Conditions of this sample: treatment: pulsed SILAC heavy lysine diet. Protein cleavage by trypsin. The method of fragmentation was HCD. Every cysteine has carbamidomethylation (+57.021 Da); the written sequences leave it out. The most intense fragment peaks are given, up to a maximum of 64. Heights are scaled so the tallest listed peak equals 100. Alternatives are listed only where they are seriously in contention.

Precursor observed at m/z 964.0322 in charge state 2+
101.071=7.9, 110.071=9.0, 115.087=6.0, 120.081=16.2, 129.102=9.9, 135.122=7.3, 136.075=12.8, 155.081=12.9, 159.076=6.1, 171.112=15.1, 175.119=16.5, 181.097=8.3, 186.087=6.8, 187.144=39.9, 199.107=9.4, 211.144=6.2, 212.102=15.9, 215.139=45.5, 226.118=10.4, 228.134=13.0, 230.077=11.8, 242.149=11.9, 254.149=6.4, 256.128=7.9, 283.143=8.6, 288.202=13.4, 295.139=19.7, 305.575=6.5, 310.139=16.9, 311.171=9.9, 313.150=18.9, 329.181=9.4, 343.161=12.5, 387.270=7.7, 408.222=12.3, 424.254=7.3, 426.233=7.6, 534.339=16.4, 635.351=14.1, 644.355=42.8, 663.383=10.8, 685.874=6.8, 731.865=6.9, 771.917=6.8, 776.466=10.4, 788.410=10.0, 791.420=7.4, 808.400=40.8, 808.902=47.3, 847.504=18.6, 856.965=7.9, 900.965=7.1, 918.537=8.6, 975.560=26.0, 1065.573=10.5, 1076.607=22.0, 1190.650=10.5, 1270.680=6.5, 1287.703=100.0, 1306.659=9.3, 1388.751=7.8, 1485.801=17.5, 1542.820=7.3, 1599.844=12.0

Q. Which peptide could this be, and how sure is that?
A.
* TLLGGPTPNTGAALEFVLR, probability 99%

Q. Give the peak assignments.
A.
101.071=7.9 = none, 110.071=9.0 = none, 115.087=6.0 = none, 120.081=16.2 = Imm-F, 129.102=9.9 = none, 135.122=7.3 = none, 136.075=12.8 = none, 155.081=12.9 = int(GP), 159.076=6.1 = int(TG), 171.112=15.1 = int(LG), 175.119=16.5 = y1, 181.097=8.3 = int(PT-H2O), 186.087=6.8 = none, 187.144=39.9 = a2, 199.107=9.4 = int(PT), 211.144=6.2 = none, 212.102=15.9 = int(PN), 215.139=45.5 = b2, 226.118=10.4 = none, 228.134=13.0 = int(LGG), 230.077=11.8 = none, 242.149=11.9 = none, 254.149=6.4 = none, 256.128=7.9 = int(GPT), 283.143=8.6 = none, 288.202=13.4 = y2, 295.139=19.7 = int(TPN-H2O), 305.575=6.5 = none, 310.139=16.9 = none, 311.171=9.9 = none, 313.150=18.9 = int(TPN), 329.181=9.4 = none, 343.161=12.5 = none, 387.270=7.7 = y3, 408.222=12.3 = none, 424.254=7.3 = b5-H2O, 426.233=7.6 = none, 534.339=16.4 = y4, 635.351=14.1 = y12-H2O++, 644.355=42.8 = y12++, 663.383=10.8 = y5, 685.874=6.8 = y13-H2O++, 731.865=6.9 = none, 771.917=6.8 = y15++, 776.466=10.4 = y6, 788.410=10.0 = none, 791.420=7.4 = y16-H2O++, 808.400=40.8 = none, 808.902=47.3 = none, 847.504=18.6 = y7, 856.965=7.9 = y17++, 900.965=7.1 = none, 918.537=8.6 = y8, 975.560=26.0 = y9, 1065.573=10.5 = none, 1076.607=22.0 = y10, 1190.650=10.5 = y11, 1270.680=6.5 = y12-NH3, 1287.703=100.0 = y12, 1306.659=9.3 = none, 1388.751=7.8 = y13, 1485.801=17.5 = y14, 1542.820=7.3 = y15, 1599.844=12.0 = y16

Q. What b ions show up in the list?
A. b2.

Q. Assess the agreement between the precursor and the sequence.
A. The computed m/z is 964.0360; the error is therefore -3.9 ppm.